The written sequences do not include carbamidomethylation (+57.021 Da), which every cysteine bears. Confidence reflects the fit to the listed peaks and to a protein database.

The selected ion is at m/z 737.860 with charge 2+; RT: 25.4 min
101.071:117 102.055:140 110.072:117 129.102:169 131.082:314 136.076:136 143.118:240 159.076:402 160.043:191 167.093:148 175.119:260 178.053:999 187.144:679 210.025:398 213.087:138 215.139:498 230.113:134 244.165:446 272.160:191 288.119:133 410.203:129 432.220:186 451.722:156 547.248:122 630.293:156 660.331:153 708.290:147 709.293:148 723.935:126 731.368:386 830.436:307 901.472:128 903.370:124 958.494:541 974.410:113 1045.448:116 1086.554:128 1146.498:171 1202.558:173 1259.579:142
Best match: SAETQGAVALDQER, near certain
Mods: none
Formula: C59H99N19O25
Bond coverage: 11 of 13
Residues the ladder does not order: S1-A2, Q12-E13
Assigned peaks: 101.071 [imm(Q)]; 102.055 [imm(E)]; 131.082 [a2+]; 159.076 [b2+]; 175.119 [y1+]; 288.119 [b3+]; 432.220 [y3+]; 547.248 [y4+]; 660.331 [y5+]; 731.368 [y6+]; 830.436 [y7+]; 901.472 [y8+]; 958.494 [y9+]; 1086.554 [y10+]

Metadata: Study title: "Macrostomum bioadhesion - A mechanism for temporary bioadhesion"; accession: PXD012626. Sample origin: Macrostomum lignano. Recorded for this sample: strain: DV1; material: adhesive footprints. The digesting enzyme was trypsin. Instrument: Q Exactive, HCD.